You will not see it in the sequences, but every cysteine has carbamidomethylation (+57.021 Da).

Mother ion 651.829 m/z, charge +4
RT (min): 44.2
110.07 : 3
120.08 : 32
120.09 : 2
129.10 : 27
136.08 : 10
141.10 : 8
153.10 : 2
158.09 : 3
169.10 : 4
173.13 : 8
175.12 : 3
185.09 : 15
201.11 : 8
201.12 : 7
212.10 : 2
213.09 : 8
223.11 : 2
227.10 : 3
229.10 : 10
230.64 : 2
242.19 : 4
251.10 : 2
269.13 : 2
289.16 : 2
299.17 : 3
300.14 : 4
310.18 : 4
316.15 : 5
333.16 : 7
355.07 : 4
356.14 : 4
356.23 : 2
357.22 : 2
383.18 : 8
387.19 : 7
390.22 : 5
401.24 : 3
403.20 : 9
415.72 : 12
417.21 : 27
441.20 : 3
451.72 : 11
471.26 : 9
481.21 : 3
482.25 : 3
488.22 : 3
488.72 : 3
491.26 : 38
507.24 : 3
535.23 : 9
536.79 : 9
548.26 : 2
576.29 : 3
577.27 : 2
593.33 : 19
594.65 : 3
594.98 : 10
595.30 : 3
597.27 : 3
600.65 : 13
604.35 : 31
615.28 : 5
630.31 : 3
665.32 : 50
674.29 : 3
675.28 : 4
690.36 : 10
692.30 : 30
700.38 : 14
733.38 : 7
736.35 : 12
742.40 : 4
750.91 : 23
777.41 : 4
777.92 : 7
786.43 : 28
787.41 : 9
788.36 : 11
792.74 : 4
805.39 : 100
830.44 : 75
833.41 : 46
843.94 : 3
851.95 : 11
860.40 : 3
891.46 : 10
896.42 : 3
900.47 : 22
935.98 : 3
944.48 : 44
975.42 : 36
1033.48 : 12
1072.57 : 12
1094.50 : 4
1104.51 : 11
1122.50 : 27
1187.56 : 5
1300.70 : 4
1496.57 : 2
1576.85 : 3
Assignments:
| m/z | ion |
|---|---|
| 175.12 | y_1+ +R |
| 289.16 | y_2+ +N |
| 390.22 | y_3+ +T |
| 491.26 | y_4+ +T |
| 604.35 | y_5+ +I |
| 733.38 | y_6+ +E |
| 830.44 | y_7+ +P |
| 415.72 | y_7++ |
| 944.48 | y_8+ +N |
| 1072.57 | y_9+ +K |
| 536.79 | y_9++ |
| 593.33 | y_10++ +I |
| 1300.70 | y_11+ +D |
| 700.38 | y_12++ +V |
| 750.91 | y_13++ +T |
| 786.43 | y_14++ +A |
| 851.95 | y_15++ +M |
| 900.47 | y_16++ +P |
| 600.65 | y_16+++ |
| 213.09 | b_2+ +DP |
| 481.21 | b_5+ +PNG |
| 692.30 | b_7+ +PN |
| 805.39 | b_8+ +L |
| 1033.48 | b_10+ +PM |
| 1104.51 | b_11+ +A |
| 158.09 | y_1-NH3+ |
| 742.40 | y_13-NH3++ |
| 777.41 | y_14-H2O++ |
| 777.92 | y_14-NH3++ |
| 891.46 | y_16-H2O++ |
| 674.29 | b_7-H2O+ |
| 675.28 | b_7-NH3+ |
| 788.36 | b_8-NH3+ |
| 1187.56 | b_12-H2O+ |
| 185.09 | a_2+ |
| 173.13 | int. TV-CO |
| 201.11 | int. PM-CO |
| 201.12 | int. TV |
| 212.10 | int. PN |
| 227.10 | int. PE |
| 229.10 | int. PM |
| 242.19 | int. IK |
| 269.13 | int. PNG |
| 300.14 | int. PMA |
| 316.15 | int. TVD |
| 356.23 | int. IKN |
| 387.19 | int. ATVD |
| 471.26 | int. DIKN |
| 577.27 | int. PPNGPN |
| 615.28 | int. PMATVD |
Potential peptides:
1. DPPNGPNLPMATVDIKNPEITTNR (90%)
Calculated monoisotopic mass: 2603.3014 Da
Intensity explained: 61%
Bond coverage: 19 of 23
Protein match: Actin nucleation-promoting factor WASL (WASL, O00401)
Position in protein: 150-173
Species: Homo sapiens
Order not fixed by the main ion series: D1-P2, P3-G5, P6-N7
Probably co-isolated: YSFHPVEDFPAPEEYK (3+, m/z 652.30): b_2+ 251.10, y_2+ 310.18, b_4+ 535.23, y_5+ 665.32, y_6+ 736.35, y_7+ 833.41, b_7+ 860.40, b_8+ 975.42, b_9+ 1122.50

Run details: organism=Homo sapiens. The protease here was trypsin. Dissociation method: HCD.